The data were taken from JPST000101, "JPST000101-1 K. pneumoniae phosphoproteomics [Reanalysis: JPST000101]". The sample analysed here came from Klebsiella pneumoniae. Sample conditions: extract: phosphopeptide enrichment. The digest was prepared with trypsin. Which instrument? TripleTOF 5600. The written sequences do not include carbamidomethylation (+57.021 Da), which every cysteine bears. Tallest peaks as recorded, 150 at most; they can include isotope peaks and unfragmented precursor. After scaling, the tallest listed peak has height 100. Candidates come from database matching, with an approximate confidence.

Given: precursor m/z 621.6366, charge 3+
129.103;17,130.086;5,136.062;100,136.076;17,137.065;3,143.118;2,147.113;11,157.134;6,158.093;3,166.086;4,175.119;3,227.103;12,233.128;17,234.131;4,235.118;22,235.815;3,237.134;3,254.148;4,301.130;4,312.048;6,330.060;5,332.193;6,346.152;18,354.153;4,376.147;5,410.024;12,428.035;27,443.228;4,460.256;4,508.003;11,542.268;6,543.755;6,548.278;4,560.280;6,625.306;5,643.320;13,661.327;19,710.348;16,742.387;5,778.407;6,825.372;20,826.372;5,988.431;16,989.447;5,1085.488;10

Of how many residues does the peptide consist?
Length: 16 residues.

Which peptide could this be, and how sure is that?
* HPEITTVPYDSYQNAK [99%]

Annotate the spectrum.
{"129.103": "y1-H2O", "130.086": "y1-NH3", "136.076": "Imm-Y", "147.113": "y1", "235.118": "b2", "332.193": "y3", "346.152": "b3-H2O", "376.147": "internal-PYD", "443.228": "y4-NH3", "460.256": "y4", "560.280": "b5-H2O", "661.327": "b6-H2O", "710.348": "y6", "778.407": "b7", "825.372": "y7", "826.372": "y7 M+1", "988.431": "y8", "1085.488": "y9"}

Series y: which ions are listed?
y1, y3, y4, y6, y7, y8 and y9.